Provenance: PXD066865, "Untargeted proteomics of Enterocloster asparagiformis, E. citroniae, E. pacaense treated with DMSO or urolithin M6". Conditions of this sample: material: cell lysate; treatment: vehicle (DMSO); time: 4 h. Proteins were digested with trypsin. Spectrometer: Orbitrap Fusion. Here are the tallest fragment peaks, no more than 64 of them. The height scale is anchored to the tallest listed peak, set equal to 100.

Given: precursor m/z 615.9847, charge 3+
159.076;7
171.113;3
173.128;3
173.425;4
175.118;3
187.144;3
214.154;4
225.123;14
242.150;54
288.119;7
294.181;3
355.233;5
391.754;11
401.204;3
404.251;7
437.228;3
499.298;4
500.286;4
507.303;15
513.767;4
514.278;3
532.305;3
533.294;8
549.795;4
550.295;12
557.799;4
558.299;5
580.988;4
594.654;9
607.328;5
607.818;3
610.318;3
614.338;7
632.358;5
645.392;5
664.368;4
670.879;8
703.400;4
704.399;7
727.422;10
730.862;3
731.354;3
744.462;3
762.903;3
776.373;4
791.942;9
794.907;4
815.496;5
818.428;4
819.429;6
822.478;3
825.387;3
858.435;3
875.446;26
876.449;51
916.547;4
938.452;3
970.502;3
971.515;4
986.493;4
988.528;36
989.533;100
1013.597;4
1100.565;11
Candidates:
1. TGVKDDKFYQSGM(+15.99)LLK: 0.90
Modified residues: oxidation on M13
Theoretical neutral mass: 1844.9342 Da
Intensity explained: 7%
Bonds covered: 5 of 15
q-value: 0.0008
From protein: Glucan-binding YG repeat protein (ABID13_002364, A0ABV2FXG7)
Protein positions: 450-465
Protein's organism: Enterocloster citroniae
Measured neutral mass: 1844.932 Da
Order not fixed by the main ion series: T1-G2, D5-Q10, S11-M13, L14-K16
Peak labels: parent-CH4SO+++ at 594.65; b2 at 159.08; y6 at 664.37; y13++ at 794.91; y8-NH3 at 938.45; parent-NH3+++ at 610.32; y13-CH4SO++ at 762.90; b8-H2O++ at 437.23; y3++ at 187.14; y12++ at 730.86
Likely co-fragmented peptide: IQIGDAVEGTVK [z=2] - b2 at 242.15; b3 at 355.23; y4 at 404.25; y5 at 533.29; y6 at 632.36; y7 at 703.40; y8 at 818.43; y9 at 875.45; y10 at 988.53